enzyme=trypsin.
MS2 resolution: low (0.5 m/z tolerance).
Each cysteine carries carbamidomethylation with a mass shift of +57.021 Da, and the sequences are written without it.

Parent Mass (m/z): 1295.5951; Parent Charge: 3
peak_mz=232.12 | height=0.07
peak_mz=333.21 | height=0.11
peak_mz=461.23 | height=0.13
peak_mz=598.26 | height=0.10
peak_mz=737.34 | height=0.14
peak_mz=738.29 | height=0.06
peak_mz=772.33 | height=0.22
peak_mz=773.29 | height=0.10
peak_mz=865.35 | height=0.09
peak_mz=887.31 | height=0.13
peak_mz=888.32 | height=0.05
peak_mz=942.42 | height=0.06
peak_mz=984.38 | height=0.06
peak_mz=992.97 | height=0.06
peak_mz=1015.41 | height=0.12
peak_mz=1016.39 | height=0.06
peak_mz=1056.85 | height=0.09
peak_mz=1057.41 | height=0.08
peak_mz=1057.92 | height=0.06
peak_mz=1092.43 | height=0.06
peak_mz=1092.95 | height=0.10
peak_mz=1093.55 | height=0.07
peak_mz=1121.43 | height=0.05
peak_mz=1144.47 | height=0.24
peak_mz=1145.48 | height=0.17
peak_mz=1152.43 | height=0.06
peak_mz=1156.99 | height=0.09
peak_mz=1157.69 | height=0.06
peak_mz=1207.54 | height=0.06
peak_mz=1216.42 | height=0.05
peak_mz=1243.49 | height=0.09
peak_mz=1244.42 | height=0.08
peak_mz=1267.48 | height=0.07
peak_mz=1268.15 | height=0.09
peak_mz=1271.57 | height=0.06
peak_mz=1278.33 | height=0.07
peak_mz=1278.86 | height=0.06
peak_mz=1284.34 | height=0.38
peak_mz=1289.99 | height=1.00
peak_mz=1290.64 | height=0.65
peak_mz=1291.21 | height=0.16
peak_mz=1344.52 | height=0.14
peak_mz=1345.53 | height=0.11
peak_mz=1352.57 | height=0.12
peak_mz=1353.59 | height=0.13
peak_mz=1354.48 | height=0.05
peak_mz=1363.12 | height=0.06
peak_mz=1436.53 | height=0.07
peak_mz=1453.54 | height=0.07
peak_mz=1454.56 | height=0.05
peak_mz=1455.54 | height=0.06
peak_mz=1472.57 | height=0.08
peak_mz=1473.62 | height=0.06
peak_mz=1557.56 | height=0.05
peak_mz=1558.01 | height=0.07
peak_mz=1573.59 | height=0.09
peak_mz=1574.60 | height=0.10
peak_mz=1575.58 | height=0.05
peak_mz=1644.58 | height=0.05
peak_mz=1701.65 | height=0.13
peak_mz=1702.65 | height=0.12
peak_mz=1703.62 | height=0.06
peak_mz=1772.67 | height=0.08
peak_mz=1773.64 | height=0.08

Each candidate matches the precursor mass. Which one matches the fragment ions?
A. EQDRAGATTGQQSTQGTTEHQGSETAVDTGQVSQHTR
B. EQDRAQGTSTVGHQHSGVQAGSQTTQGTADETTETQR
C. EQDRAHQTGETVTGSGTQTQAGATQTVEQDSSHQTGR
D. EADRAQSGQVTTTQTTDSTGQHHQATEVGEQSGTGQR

C; EQDRAHQTGETVTGSGTQTQAGATQTVEQDSSHQTGR. b and y ions that find a matching peak: 3 for A, 2 for B, 32 for C and 6 for D.

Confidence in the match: 99%
What each peak is: 232.12 is y2, 333.21 is y3, 461.23 is y4, 598.26 is y5, 737.34 is b6, 738.29 is b6 13C, 772.33 is y7, 773.29 is y7 13C, 865.35 is b7, 887.31 is y8, 888.32 is y8 13C, 1015.41 is y9, 1016.39 is y9 13C, 1092.95 is b21++, 1121.43 is b22++, 1144.47 is y10, 1145.48 is y10 13C, 1152.43 is b10, 1156.99 is b23++, 1216.42 is y24++, 1243.49 is y11, 1244.42 is y11 13C, 1271.57 is b25++, 1289.99 is parent-H2O+++, 1344.52 is y12, 1345.53 is y12 13C, 1352.57 is b12, 1436.53 is b13-NH3, 1453.54 is b13, 1455.54 is y13-NH3, 1472.57 is y13, 1473.62 is y13 13C, 1573.59 is y14, 1574.60 is y31++, 1701.65 is y16, 1702.65 is y16 13C, 1772.67 is y17, 1773.64 is y17 13C